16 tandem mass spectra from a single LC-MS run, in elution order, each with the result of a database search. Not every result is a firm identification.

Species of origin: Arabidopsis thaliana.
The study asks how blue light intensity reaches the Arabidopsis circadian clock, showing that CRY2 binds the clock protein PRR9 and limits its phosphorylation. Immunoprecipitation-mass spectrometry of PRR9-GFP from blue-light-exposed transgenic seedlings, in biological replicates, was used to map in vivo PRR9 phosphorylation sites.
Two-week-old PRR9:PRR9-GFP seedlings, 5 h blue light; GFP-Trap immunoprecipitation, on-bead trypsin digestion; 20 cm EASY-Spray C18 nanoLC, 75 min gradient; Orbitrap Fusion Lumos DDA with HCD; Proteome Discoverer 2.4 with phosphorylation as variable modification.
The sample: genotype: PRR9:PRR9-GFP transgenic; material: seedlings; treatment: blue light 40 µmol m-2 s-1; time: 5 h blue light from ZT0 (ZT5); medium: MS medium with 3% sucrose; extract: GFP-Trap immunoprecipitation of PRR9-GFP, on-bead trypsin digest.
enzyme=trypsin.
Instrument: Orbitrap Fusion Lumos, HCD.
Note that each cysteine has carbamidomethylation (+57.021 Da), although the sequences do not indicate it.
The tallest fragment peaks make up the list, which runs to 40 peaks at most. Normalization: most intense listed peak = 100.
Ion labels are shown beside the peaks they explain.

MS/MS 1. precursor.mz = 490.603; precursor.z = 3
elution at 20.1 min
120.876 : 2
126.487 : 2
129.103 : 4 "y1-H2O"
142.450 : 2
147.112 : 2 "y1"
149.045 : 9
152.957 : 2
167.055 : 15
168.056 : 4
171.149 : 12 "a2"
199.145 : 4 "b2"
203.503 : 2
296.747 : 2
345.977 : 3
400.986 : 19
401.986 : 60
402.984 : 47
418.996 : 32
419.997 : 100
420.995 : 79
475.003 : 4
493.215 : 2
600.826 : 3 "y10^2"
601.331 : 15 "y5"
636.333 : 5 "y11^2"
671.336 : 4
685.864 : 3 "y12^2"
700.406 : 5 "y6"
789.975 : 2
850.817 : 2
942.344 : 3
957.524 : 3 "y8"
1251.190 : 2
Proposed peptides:
1. VVANEEKVPTQQK: 90%
Formula: C63H108N18O22
Observed mass: 1468.787 Da

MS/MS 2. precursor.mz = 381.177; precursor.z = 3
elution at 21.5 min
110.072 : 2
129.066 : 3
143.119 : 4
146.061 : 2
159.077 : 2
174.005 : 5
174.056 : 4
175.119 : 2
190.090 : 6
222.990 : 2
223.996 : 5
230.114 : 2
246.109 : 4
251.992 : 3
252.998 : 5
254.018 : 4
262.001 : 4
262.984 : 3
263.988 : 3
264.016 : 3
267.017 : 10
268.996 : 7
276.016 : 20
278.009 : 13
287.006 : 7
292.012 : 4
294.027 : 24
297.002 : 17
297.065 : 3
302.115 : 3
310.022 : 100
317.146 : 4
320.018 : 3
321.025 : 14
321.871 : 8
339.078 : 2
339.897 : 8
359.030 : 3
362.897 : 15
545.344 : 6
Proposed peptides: no reliable match
Observed mass: 1140.509 Da

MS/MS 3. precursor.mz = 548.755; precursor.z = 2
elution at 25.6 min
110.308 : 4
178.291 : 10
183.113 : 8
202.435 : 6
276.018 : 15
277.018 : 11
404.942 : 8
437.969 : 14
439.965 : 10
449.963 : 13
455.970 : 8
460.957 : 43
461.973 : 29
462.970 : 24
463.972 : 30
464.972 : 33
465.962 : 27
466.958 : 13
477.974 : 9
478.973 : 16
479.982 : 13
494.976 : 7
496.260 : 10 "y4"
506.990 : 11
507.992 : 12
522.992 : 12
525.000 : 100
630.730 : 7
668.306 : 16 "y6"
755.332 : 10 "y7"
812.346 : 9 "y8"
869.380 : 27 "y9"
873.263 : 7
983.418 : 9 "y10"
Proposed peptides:
1. LNGGSGDFSSR: 90%
Formula: C44H69N15O18
Observed mass: 1095.495 Da

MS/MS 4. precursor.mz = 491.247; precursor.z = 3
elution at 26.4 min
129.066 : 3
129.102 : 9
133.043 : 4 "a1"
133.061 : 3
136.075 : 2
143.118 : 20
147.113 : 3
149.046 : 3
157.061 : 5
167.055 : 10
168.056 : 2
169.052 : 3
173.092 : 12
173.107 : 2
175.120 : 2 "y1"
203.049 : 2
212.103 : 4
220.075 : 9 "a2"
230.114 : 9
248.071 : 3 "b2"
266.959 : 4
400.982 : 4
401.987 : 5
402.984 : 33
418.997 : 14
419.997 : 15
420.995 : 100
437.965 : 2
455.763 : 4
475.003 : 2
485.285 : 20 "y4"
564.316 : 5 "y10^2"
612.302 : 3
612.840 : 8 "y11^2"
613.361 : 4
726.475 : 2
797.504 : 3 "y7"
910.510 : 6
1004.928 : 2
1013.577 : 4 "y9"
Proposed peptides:
1. CSPNSEALKPVNR: 99%
Formula: C60H102N20O21S
Observed mass: 1470.719 Da

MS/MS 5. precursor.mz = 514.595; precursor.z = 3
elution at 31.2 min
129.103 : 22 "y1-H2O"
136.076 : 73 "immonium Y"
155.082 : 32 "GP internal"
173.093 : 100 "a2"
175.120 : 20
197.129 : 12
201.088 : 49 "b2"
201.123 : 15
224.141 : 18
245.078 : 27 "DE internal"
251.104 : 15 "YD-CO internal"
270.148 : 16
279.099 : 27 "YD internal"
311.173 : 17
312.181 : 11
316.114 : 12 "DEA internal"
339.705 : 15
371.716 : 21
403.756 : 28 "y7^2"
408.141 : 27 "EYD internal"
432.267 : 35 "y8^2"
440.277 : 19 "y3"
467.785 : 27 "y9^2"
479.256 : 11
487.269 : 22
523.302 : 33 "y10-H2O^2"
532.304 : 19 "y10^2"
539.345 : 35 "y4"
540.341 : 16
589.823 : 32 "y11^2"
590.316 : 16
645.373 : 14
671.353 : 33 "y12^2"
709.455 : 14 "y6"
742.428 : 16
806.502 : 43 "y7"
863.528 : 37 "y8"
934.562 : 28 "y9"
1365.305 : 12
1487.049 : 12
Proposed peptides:
1. AEYDEAGPGIVHRK: 99%
Formula: C67H104N20O22
Observed mass: 1540.763 Da

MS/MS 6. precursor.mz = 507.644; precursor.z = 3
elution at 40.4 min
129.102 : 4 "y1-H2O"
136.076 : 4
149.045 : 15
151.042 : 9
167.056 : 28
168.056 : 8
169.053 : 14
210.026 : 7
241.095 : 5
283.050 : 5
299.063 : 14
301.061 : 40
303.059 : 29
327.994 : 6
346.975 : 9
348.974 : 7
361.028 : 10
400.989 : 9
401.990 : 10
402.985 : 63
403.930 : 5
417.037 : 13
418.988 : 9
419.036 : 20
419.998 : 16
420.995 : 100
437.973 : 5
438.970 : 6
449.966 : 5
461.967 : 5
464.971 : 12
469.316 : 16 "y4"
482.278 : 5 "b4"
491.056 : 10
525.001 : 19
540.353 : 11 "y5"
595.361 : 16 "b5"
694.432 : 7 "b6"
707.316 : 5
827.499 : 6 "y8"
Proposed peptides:
1. RPVELVSTVAPPKK: 90%
Formula: C69H121N19O19
Observed mass: 1519.910 Da

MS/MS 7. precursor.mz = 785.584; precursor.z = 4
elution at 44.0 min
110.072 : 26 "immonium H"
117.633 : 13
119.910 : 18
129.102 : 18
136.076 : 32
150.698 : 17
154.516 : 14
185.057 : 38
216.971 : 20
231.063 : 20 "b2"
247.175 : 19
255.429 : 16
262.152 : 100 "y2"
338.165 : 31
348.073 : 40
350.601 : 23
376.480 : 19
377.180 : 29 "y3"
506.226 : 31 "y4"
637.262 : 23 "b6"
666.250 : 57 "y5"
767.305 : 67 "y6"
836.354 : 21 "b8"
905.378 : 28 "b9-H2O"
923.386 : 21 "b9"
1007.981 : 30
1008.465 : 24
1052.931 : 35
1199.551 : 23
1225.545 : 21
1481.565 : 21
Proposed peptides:
1. DDPTAHAQSLPASQHNLEDTDETCEDSR: 90%
Formula: C124H191N39O55S
Observed mass: 3138.307 Da

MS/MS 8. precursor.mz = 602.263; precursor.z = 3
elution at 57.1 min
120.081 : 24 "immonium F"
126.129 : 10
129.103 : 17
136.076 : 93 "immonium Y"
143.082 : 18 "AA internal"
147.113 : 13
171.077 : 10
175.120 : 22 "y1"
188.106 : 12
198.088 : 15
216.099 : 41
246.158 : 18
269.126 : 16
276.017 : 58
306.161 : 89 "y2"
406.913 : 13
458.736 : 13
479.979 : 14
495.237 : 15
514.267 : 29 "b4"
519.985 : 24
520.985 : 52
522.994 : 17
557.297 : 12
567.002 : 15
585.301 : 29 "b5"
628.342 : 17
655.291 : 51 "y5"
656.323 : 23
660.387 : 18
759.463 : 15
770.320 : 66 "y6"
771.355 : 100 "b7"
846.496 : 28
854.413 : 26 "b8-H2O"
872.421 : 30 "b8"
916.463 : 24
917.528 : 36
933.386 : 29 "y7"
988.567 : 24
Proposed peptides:
1. VREEAADTYDSFDMR: 99%
Formula: C75H113N21O29S
Observed mass: 1803.767 Da

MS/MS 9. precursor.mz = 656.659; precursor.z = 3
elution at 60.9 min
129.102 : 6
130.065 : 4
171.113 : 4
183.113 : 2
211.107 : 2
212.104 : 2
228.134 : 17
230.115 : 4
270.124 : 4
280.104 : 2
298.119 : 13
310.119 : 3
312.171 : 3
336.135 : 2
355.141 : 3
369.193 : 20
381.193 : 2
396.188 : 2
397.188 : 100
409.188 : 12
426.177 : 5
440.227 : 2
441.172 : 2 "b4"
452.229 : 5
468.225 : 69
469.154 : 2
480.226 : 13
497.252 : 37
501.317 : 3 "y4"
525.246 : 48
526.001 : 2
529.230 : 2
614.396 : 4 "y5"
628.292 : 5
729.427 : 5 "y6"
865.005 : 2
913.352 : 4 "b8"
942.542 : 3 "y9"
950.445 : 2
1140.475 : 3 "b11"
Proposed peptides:
1. DTSHIDEDLGGVDITKPR: 90%
Formula: C82H134N24O32
Observed mass: 1966.955 Da

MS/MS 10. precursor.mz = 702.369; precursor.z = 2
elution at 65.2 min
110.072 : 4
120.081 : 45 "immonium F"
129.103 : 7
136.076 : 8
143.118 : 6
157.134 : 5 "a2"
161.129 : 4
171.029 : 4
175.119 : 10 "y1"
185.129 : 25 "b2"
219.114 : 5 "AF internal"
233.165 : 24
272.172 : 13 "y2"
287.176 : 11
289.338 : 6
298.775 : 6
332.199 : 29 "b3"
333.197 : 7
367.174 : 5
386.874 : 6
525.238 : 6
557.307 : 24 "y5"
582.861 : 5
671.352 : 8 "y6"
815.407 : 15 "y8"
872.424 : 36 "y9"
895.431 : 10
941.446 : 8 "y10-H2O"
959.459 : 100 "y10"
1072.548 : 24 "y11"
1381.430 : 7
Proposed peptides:
1. LAFLSGGSNPSTPR: 99%
Formula: C61H98N18O20
Observed mass: 1402.723 Da

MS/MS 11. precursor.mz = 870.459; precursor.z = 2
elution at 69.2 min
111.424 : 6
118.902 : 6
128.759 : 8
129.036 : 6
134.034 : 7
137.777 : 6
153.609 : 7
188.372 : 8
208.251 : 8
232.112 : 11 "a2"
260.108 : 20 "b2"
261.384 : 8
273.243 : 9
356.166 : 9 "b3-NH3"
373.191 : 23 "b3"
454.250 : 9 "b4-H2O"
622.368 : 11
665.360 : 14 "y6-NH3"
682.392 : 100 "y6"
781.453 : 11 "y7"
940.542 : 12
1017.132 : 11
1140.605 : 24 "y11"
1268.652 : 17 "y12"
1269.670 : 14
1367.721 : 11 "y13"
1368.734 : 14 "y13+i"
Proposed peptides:
1. QMLVQSNSAVPPELAR: 90%
Formula: C74H126N22O24S
Observed mass: 1738.903 Da

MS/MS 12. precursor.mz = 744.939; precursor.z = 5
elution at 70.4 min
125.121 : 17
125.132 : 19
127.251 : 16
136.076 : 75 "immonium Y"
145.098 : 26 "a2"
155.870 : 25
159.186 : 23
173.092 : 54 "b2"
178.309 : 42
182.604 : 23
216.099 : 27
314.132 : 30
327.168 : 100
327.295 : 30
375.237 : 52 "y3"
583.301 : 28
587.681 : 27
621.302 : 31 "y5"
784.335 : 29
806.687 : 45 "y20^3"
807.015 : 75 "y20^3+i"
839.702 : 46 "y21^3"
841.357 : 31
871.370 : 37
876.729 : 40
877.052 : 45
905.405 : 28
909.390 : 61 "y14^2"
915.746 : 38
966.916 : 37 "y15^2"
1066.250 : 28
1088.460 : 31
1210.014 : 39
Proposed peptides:
1. ATSQPDTIYVQVGDANKDHSCWERPEDMDTVR: 60%
Observed mass: 3719.659 Da

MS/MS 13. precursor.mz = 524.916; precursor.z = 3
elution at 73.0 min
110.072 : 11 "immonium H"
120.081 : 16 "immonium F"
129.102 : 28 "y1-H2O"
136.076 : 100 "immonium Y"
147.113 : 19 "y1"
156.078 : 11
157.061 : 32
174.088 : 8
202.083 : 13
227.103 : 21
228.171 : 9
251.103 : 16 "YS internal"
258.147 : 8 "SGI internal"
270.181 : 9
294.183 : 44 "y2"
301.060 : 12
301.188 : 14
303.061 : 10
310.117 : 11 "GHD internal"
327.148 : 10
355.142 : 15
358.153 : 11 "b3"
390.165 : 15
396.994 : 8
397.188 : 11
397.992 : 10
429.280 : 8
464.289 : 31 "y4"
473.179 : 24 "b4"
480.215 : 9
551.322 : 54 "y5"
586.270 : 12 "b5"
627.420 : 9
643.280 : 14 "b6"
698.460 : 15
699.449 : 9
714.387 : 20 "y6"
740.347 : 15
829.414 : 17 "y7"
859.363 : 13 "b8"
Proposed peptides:
1. YGHDLGTDYSGIFK: 99%
Formula: C72H101N17O23
Observed mass: 1571.726 Da

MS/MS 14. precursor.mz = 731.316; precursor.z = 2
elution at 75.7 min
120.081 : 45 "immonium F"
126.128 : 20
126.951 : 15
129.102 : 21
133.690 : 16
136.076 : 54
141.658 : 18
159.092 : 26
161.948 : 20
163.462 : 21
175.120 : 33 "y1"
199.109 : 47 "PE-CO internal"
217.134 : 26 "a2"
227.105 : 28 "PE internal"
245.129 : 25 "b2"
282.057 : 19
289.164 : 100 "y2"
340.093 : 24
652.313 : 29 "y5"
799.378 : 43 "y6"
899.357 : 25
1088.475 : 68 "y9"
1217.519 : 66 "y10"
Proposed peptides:
1. FPESSDFTFDNR: 99%
Formula: C65H88N16O23
Observed mass: 1460.617 Da

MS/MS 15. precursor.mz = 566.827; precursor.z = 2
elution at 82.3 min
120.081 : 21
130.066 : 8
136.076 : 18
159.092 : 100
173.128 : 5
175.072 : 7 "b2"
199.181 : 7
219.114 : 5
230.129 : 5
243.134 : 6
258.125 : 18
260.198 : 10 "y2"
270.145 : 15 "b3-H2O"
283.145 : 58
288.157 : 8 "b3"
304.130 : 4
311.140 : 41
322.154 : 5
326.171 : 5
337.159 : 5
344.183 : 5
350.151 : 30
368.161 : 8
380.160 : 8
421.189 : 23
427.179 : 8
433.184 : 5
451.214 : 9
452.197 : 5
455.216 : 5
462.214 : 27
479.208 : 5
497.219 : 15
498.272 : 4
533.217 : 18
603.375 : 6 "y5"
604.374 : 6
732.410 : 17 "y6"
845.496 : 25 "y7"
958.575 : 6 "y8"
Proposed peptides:
1. SSLLEITEIK: 99%
Formula: C50H89N11O18
Observed mass: 1131.639 Da

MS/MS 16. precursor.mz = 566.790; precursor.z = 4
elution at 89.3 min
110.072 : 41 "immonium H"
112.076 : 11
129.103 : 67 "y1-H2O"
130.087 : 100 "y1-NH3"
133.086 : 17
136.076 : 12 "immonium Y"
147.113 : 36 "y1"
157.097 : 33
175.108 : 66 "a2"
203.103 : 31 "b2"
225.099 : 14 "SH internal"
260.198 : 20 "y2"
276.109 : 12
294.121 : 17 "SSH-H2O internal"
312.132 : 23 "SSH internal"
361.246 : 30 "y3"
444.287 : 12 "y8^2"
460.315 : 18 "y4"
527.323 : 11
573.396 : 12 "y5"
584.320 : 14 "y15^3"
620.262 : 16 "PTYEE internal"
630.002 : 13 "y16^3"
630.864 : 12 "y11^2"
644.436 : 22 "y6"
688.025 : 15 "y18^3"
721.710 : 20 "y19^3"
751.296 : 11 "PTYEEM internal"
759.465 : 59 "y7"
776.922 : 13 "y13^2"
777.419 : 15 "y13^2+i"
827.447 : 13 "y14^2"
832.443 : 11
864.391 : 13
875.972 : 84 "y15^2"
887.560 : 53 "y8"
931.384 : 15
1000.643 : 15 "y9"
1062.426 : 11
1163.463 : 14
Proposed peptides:
1. TTSSHPTYEEMIKDAIVTLK: 99%
Formula: C99H162N24O34S
Observed mass: 2263.131 Da